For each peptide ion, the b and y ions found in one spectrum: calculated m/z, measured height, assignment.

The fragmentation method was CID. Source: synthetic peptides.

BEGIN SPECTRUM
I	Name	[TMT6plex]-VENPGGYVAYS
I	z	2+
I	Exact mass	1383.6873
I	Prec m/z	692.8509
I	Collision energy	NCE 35
   ProductMz    abundance   assignment
     269.113          278           y2
     340.150          111           y3
     439.219          222           y4
     458.281           56           b2
     572.324          222           b3
     602.282          111           y5
     659.304           56           y6
     669.377          167           b4
     726.398           56           b5
     783.420           56           b6
     813.378          222           y8
     927.421           56           y9
     946.483          611           b7
    1045.552          722           b8
    1116.589         1000           b9
END SPECTRUM

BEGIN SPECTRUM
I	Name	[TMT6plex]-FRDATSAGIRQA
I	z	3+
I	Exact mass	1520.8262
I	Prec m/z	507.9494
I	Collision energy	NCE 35
   ProductMz    abundance   assignment
     218.114           14           y2
     244.153           14         y4^2
     267.173          111         b2^2
     272.664           28         y5^2
     308.182           28         y6^2
     324.687          458         b3^2
     351.698           42         y7^2
     360.206           69         b4^2
     374.215           69           y3
     377.239           83           b1
     402.222           83         y8^2
     410.729           83         b5^2
     454.245          181         b6^2
     487.299          208           y4
     489.764         1000         b7^2
     495.254           97        y10^2
     518.275          417         b8^2
     533.340           42           b2
     544.320          403           y5
     573.305           56        y11^2
     574.817          472         b9^2
     615.357          264           y6
     648.367          111           b3
     652.867          236        b10^2
     702.389          389           y7
     716.897           56        b11^2
     719.404           28           b4
     803.437          167           y8
     874.474          194           y9
     989.501           28          y10
    1035.542           42           b8
END SPECTRUM

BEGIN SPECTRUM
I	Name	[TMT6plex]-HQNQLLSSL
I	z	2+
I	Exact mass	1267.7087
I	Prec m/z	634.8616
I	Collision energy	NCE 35
   ProductMz    abundance   assignment
     219.134           20           y2
     306.166           50           y3
     367.229           50           b1
     369.198          300         b4^2
     419.250           60           y4
     425.740         1000         b5^2
     482.282          720         b6^2
     495.288           60           b2
     525.798          610         b7^2
     532.334           40           y5
     569.314          240         b8^2
     609.331           40           b3
     737.389           90           b4
     774.436           10           y7
     850.473          250           b5
     902.494           10           y8
     963.557          310           b6
    1050.589           30           b7
END SPECTRUM

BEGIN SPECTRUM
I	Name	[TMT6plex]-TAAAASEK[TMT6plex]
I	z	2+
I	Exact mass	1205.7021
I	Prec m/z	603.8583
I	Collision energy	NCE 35
   ProductMz    abundance   assignment
     331.218          430           b1
     332.197           80         y4^2
     367.716           10         y5^2
     376.276         1000           y1
     402.255          590           b2
     403.234           90         y6^2
     473.292          790           b3
     505.318          270           y2
     544.329          910           b4
     592.350          610           y3
     615.366          410           b5
     663.387          680           y4
     702.398          200           b6
     734.425          620           y5
     805.462          620           y6
     831.441          380           b7
     876.499          540           y7
END SPECTRUM

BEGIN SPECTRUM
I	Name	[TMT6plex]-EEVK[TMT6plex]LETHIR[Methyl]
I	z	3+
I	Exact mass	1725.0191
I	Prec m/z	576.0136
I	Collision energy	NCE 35
   ProductMz    abundance   assignment
     189.135          160           y1
     302.219           40           y2
     359.213           90           b1
     439.278           70           y3
     472.794          110         b4^2
     488.255          190           b2
     529.337          140         b5^2
     540.325          260           y4
     570.359          280         y7^2
     587.324           20           b3
     593.858          630         b6^2
     619.893          190         y8^2
     644.382          530         b7^2
     669.368           90           y5
     684.414          220         y9^2
     712.911         1000         b8^2
     769.453          410         b9^2
     782.452           50           y6
    1186.708           10           b6
    1287.756           10           b7
END SPECTRUM

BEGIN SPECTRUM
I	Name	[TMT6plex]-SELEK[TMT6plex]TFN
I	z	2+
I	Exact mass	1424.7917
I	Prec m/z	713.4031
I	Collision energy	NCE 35
   ProductMz    abundance   assignment
     280.129           10           y2
     317.202          130           b1
     369.721           10         y4^2
     446.245          410           b2
     490.784           30         y6^2
     523.318          430         b5^2
     555.306           30         y7^2
     559.329          250           b3
     573.842          950         b6^2
     647.376         1000         b7^2
     688.371          490           b4
     738.435          320           y4
     867.477          160           y5
     980.561          310           y6
    1045.629           30           b5
    1109.604           90           y7
    1146.677           10           b6
END SPECTRUM

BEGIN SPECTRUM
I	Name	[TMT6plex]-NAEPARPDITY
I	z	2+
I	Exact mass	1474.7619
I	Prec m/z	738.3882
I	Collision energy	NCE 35
   ProductMz    abundance   assignment
     283.129           10           y2
     344.213           70           b1
     415.250           70           b2
     434.746          100         b6^2
     483.272           10         b7^2
     540.785         1000         b8^2
     544.293          320           b3
     597.327          130         b9^2
     608.293           30           y5
     647.851          140        b10^2
     712.383           30           b5
     868.484           40           b6
     932.484          280           y8
    1061.526           40           y9
    1080.564           10           b8
    1132.563           50          y10
END SPECTRUM

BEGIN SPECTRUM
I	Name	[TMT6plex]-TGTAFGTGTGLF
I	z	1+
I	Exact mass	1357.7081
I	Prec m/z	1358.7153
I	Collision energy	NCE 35
   ProductMz    abundance   assignment
     388.239           10           b2
     489.287          110           b3
     560.324          220           b4
     707.393          320           b5
     764.414          200           b6
     799.398           20           y8
     865.462          280           b7
     922.483          180           b8
    1023.531          330           b9
    1028.505           20          y11
    1080.552          480          b10
    1193.636         1000          b11
END SPECTRUM

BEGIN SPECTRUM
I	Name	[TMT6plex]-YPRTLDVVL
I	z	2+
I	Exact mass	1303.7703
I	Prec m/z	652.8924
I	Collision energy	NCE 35
   ProductMz    abundance   assignment
     231.170           20           y2
     374.221           10         b4^2
     393.234           70           b1
     408.253           20         y7^2
     430.763           20         b5^2
     456.779           10         y8^2
     488.277         1000         b6^2
     490.286           10           b2
     537.811          200         b7^2
     587.345          380         b8^2
     912.551          120           y8
     975.546           40           b6
    1074.615           60           b7
    1173.683           10           b8
END SPECTRUM

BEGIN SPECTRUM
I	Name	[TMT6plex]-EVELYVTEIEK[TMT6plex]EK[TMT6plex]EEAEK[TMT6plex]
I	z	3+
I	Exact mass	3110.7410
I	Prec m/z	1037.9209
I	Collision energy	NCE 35
   ProductMz    abundance   assignment
     359.213          222           b1
     376.276          593           y1
     458.281          148           b2
     505.318           37           y2
     576.355          278           y3
     587.324          389           b3
     596.353          185         y6^2
     660.874          130         y7^2
     700.408          259           b4
     705.398          148           y4
     834.441          296           y5
     839.503          815         y8^2
     863.471          463           b5
     896.511           56        b11^2
     904.024          204         y9^2
     960.566          352        y10^2
     962.540         1000           b6
    1025.088          111        y11^2
    1063.587          148           b7
    1075.612          278        y12^2
    1125.146          352        y13^2
    1139.661          296        b13^2
    1191.698           74           y6
    1192.630          222           b8
    1204.182          111        b14^2
    1206.677          556        y14^2
    1263.219          444        y15^2
    1268.704          463        b15^2
    1304.222          167        b16^2
    1305.714           74           b9
    1320.741          167           y7
    1327.741          389        y16^2
    1368.744          556        b17^2
    1377.275          444        y17^2
    1434.757          296          b10
    1677.999           37           y8
    1792.014           56          b11
    1807.042           37           y9
    1920.126          130          y10
    1921.057          204          b12
END SPECTRUM

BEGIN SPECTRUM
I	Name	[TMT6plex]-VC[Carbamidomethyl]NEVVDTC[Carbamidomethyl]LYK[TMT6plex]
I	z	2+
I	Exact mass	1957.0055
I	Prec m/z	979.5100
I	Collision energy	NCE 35
   ProductMz    abundance   assignment
     329.239           90           b1
     376.276          190           y1
     489.269           60           b2
     539.339          200           y2
     603.312           80           b3
     652.423           90           y3
     732.355          340           b4
     812.454          100           y4
     831.423          360           b5
     913.501         1000           y5
     930.492          270           b6
    1028.528          350           y6
    1045.519          910           b7
    1127.597          330           y7
    1146.566           60           b8
    1226.665          170           y8
    1306.597           70           b9
    1355.708           80           y9
    1419.681          130          b10
    1469.751           90          y10
    1582.744          180          b11
    1629.781          200          y11
END SPECTRUM